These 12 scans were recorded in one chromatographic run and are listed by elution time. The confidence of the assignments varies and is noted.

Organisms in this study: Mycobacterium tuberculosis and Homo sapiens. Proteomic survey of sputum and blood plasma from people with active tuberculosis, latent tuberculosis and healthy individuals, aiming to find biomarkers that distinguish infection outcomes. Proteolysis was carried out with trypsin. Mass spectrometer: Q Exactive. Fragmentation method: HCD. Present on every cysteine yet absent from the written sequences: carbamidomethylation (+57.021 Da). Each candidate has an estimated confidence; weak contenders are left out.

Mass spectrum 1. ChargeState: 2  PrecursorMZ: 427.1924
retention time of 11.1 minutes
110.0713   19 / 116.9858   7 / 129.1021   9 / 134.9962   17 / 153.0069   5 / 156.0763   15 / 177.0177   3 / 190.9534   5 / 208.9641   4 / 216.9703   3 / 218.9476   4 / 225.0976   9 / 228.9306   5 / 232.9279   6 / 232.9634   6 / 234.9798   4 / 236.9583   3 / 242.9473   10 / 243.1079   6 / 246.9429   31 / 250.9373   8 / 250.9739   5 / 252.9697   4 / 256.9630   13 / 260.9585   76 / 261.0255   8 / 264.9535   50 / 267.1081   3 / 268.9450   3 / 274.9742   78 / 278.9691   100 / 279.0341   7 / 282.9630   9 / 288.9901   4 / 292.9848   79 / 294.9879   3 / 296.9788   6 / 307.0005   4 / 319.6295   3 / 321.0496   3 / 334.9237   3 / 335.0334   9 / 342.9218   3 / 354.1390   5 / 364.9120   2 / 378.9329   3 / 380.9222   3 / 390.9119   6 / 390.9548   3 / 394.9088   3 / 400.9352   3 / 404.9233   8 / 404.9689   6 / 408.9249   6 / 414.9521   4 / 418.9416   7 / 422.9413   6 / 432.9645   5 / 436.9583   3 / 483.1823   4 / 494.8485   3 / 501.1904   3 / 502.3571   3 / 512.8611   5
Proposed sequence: KSHEESH
Estimated confidence: 55%
Fragment matches: 110.0713 -> Imm-H; 156.0763 -> y1; 225.0976 -> y2-H2O; 243.1079 -> y2; 319.6295 -> y5^2; 354.1390 -> y3-H2O; 483.1823 -> y4-H2O; 501.1904 -> y4

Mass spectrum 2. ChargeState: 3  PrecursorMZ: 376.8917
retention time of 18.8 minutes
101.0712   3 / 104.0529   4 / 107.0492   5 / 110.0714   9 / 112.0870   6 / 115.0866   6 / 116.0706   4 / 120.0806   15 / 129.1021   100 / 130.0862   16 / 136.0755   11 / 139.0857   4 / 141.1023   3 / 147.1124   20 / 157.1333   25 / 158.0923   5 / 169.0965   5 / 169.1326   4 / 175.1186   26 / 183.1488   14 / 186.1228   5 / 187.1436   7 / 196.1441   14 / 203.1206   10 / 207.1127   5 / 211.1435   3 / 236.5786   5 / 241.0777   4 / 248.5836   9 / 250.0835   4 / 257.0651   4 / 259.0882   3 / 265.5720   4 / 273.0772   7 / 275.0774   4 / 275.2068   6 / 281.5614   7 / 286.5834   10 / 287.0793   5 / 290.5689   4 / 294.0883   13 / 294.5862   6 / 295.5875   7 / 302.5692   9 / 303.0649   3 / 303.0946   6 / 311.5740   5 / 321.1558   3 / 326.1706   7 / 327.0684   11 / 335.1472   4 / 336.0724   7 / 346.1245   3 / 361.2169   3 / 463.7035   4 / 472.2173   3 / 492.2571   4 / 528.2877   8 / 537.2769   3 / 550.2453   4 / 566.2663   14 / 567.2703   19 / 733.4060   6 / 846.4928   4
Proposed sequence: GKPLDETLKK
Estimated confidence: 85%
Mass error: -1.6 ppm
Matched intensity: 29%
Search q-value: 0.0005
Peptide ends: one end was not made by the enzyme
Fragment matches: 129.1021 -> y1-H2O; 130.0862 -> y1-NH3; 147.1124 -> y1; 169.0965 -> b2-NH3; 186.1228 -> b2; 275.2068 -> y2; 733.4060 -> y6; 846.4928 -> y7

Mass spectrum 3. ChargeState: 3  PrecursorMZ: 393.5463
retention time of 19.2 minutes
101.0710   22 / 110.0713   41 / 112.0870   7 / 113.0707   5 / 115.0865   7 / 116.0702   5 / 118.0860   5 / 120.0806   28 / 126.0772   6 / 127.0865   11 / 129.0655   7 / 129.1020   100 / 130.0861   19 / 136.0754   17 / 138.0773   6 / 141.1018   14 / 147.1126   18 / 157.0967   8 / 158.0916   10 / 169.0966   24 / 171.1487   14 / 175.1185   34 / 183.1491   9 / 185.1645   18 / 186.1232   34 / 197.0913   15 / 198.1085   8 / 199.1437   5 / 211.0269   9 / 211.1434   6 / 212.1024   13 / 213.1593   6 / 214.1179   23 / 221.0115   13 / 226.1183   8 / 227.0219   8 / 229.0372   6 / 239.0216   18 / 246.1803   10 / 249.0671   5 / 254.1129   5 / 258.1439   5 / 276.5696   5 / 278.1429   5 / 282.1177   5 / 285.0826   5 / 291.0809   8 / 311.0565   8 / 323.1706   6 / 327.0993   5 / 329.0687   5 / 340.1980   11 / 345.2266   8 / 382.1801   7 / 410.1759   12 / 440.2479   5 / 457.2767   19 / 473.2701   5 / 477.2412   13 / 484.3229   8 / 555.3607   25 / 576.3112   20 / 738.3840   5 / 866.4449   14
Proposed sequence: VNVGAGSHPNKV
Estimated confidence: 95%
Mass error: -2.8 ppm
Matched intensity: 22%
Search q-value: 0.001
Peptide ends: one end was not made by the enzyme
Fragment matches: 110.0713 -> Imm-H; 118.0860 -> y1; 186.1232 -> a2; 197.0913 -> b2-NH3; 214.1179 -> b2; 246.1803 -> y2; 282.1177 -> int. GSH; 340.1980 -> int. PNK; 440.2479 -> y4-NH3; 457.2767 -> y4; 738.3840 -> y7; 866.4449 -> y9

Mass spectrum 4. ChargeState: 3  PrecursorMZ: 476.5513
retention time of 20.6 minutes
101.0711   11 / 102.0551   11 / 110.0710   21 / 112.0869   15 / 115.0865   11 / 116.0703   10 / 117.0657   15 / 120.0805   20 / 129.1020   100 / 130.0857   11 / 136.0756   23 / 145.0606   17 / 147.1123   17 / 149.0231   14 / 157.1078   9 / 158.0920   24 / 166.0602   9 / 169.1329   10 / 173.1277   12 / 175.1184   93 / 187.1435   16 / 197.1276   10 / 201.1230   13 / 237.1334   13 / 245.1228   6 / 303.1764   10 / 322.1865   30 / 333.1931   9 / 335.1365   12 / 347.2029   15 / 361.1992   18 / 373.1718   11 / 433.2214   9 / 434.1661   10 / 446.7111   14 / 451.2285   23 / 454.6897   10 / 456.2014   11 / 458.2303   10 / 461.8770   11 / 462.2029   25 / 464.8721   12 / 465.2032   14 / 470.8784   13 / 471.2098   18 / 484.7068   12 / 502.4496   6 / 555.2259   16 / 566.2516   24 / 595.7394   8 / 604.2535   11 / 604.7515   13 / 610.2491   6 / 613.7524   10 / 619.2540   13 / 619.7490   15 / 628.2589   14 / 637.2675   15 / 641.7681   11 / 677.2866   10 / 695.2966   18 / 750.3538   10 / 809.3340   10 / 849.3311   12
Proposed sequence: not identified

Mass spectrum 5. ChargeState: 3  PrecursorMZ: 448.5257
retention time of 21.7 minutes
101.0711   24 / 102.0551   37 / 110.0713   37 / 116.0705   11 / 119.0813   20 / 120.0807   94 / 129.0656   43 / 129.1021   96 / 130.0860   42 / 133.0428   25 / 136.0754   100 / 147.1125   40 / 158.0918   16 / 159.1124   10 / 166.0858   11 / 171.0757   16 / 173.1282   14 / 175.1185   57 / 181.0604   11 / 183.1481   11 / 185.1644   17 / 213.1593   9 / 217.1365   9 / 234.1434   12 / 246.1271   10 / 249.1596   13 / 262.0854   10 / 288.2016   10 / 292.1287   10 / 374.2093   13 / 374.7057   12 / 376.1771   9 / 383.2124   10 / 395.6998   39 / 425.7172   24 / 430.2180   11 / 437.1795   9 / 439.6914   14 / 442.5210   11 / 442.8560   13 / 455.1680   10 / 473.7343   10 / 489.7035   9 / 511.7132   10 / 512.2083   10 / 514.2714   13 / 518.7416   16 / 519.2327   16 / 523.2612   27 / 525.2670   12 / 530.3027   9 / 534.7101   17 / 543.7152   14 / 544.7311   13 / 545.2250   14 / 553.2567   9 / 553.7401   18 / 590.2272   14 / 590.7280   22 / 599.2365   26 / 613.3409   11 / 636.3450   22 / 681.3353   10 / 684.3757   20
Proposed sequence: no reliable match

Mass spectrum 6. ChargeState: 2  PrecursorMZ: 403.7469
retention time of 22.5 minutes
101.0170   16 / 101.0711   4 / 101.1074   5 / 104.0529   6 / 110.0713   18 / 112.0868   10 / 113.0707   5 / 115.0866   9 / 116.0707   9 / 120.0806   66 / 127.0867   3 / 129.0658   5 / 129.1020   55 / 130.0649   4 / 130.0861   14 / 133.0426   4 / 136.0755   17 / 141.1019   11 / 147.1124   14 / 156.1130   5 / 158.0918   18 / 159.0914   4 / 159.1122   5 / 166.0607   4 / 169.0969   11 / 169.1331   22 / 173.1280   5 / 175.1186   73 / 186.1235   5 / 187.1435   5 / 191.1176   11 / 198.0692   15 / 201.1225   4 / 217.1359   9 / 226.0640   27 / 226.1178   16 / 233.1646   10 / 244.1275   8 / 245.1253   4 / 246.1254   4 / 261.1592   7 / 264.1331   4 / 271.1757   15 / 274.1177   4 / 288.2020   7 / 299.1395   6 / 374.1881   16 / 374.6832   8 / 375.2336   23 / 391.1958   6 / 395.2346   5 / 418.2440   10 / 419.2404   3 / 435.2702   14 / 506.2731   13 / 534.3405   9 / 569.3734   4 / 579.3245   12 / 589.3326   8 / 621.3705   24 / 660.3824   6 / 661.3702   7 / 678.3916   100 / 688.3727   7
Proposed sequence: KGSVFLR
Estimated confidence: 99%
Mass error: -2.2 ppm
Matched intensity: 50%
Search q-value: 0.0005
Peptide ends: one end was not made by the enzyme
Fragment matches: 101.1074 -> a1; 112.0868 -> Imm-R-NH3; 120.0806 -> Imm-F; 158.0918 -> y1-NH3; 169.0969 -> b2-NH3; 175.1186 -> y1; 186.1235 -> b2; 226.1178 -> int. GSV-H2O; 233.1646 -> int. FL-CO; 244.1275 -> int. GSV; 261.1592 -> int. FL; 271.1757 -> y2-NH3; 288.2020 -> y2; 391.1958 -> int. GSVF; 395.2346 -> p-NH3^2; 418.2440 -> y3-NH3; 435.2702 -> y3; 534.3405 -> y4; 621.3705 -> y5; 660.3824 -> y6-H2O; 661.3702 -> y6-NH3; 678.3916 -> y6

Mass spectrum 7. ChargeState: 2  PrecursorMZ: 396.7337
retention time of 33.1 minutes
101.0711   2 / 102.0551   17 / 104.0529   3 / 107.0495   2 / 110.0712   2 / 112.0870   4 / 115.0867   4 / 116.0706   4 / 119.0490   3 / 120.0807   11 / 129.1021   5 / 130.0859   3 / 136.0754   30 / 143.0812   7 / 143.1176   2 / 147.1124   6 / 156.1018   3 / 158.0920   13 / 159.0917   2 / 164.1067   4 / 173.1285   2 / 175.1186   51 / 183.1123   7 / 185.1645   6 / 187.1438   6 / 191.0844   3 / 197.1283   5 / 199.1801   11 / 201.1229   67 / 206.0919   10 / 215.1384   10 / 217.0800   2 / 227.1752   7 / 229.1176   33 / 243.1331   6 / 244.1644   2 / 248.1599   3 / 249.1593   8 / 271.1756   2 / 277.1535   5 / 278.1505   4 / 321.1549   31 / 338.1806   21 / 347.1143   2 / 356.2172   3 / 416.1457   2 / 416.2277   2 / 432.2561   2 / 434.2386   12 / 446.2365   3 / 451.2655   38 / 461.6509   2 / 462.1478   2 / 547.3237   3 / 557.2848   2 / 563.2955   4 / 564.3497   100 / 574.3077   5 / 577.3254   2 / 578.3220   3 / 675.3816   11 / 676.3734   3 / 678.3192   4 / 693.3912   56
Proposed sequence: IDVHLVP
Estimated confidence: 60%
Fragment matches: 110.0712 -> Imm-H; 116.0706 -> y1; 197.1283 -> y2-H2O; 201.1229 -> a2; 215.1384 -> y2; 229.1176 -> b2; 564.3497 -> y5; 578.3220 -> b5

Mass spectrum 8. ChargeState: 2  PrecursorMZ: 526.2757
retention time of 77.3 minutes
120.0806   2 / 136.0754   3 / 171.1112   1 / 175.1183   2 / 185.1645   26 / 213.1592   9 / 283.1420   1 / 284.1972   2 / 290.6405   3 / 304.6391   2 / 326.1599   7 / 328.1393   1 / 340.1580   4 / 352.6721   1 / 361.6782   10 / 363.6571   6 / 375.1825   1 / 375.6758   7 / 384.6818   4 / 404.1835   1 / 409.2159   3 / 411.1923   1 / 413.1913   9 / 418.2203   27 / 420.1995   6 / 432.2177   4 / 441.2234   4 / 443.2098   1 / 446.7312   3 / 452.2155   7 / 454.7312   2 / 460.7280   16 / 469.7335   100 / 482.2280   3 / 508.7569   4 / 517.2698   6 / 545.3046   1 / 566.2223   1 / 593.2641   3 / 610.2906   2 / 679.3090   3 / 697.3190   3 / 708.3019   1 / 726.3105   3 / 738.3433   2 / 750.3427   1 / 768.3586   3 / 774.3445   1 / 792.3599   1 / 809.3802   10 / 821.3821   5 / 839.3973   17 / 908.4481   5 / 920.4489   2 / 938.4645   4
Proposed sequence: not identified

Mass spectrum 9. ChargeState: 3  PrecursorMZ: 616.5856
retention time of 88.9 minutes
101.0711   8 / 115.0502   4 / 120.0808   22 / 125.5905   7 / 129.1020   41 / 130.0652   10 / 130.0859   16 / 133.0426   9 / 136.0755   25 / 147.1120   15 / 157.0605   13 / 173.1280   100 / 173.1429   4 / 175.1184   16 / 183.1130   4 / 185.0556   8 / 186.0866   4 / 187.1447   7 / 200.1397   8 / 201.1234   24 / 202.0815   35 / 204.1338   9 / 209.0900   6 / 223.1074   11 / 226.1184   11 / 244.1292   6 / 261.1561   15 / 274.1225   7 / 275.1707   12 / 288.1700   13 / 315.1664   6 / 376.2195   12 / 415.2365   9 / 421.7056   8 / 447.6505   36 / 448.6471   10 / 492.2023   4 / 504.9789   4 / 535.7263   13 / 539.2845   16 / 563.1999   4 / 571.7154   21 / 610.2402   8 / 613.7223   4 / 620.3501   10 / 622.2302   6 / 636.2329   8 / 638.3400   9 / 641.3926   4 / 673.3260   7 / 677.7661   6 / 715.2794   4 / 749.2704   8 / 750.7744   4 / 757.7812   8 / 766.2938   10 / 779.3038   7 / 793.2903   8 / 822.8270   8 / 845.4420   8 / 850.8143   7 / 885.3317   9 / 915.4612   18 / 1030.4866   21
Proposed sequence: no reliable match

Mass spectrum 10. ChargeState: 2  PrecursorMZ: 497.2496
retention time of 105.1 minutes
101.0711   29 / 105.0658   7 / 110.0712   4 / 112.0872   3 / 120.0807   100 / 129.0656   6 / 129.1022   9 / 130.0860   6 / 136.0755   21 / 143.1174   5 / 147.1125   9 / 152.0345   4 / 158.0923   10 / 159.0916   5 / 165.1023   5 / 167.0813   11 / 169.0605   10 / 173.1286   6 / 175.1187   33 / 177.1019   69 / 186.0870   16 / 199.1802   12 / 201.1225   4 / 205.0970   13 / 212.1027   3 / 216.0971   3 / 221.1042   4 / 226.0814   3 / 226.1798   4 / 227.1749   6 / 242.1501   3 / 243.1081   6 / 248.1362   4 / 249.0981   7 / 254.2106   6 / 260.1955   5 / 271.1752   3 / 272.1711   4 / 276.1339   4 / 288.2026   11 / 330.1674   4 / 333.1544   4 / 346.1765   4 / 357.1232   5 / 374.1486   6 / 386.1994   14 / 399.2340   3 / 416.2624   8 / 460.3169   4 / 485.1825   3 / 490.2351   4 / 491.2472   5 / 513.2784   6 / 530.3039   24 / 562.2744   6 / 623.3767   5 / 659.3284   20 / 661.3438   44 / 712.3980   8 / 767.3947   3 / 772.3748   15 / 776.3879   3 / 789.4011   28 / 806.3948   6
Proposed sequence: GFQMNQLR
Estimated confidence: 99%
Mass error: -1.5 ppm
Matched intensity: 60%
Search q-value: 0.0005
Peptide ends: one end was not made by the enzyme
Fragment matches: 101.0711 -> Imm-Q; 112.0872 -> Imm-R-NH3; 120.0807 -> Imm-F; 158.0923 -> y1-NH3; 175.1187 -> y1; 177.1019 -> a2; 205.0970 -> b2; 242.1501 -> int. QL; 243.1081 -> int. NQ; 271.1752 -> y2-NH3; 276.1339 -> int. FQ; 288.2026 -> y2; 333.1544 -> b3; 374.1486 -> int. QMN; 399.2340 -> y3-NH3; 416.2624 -> y3; 513.2784 -> y4-NH3; 530.3039 -> y4; 661.3438 -> y5; 772.3748 -> y6-NH3; 789.4011 -> y6

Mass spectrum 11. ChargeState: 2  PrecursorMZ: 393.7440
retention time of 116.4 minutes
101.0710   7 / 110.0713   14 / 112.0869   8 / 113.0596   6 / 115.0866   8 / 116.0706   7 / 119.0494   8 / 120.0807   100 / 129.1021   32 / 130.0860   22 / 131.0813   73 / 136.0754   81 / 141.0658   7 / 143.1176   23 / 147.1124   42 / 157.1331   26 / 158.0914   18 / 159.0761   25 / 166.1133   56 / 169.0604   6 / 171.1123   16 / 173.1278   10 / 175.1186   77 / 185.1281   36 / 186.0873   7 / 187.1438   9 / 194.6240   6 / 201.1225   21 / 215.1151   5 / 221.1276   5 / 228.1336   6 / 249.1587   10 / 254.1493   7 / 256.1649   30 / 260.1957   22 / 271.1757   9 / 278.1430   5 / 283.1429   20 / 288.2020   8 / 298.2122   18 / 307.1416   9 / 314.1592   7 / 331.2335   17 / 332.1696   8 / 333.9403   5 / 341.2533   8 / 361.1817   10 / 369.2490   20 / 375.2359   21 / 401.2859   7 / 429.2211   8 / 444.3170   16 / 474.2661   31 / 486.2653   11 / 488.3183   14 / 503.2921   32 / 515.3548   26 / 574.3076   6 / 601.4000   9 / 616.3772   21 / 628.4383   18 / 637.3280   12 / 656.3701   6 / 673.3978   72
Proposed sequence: LGLQSLR
Estimated confidence: 90%
Mass error: -3.2 ppm
Matched intensity: 26%
Fragment matches: 101.0710 -> Imm-Q; 112.0869 -> Imm-R-NH3; 143.1176 -> a2; 158.0914 -> y1-NH3; 171.1123 -> b2; 175.1186 -> y1; 271.1757 -> y2-NH3; 288.2020 -> y2; 375.2359 -> y3; 486.2653 -> y4-NH3; 503.2921 -> y4; 616.3772 -> y5; 656.3701 -> y6-NH3; 673.3978 -> y6

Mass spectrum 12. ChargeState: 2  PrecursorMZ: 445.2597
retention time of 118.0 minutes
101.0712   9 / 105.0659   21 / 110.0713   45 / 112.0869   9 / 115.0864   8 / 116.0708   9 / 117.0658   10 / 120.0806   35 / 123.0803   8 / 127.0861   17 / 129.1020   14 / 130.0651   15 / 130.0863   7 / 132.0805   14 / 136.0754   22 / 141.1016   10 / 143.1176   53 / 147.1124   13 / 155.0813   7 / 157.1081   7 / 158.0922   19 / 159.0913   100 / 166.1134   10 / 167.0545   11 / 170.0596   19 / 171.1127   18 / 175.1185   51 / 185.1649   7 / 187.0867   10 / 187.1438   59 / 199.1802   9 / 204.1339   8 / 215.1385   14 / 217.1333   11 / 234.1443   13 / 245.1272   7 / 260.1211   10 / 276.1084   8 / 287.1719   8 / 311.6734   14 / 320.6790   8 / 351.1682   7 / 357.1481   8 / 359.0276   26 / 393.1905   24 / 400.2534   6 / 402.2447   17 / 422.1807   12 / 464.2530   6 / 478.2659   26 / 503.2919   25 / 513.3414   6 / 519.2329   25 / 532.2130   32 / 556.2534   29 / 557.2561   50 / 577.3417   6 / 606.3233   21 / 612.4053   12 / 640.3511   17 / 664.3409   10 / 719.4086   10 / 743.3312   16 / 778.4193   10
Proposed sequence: GIIGAPFSK
Estimated confidence: 80%
Fragment matches: 120.0806 -> Imm-F; 129.1020 -> y1-H2O; 130.0863 -> y1-NH3; 143.1176 -> a2; 147.1124 -> y1; 171.1127 -> b2; 234.1443 -> y2; 478.2659 -> y4; 606.3233 -> y6; 719.4086 -> y7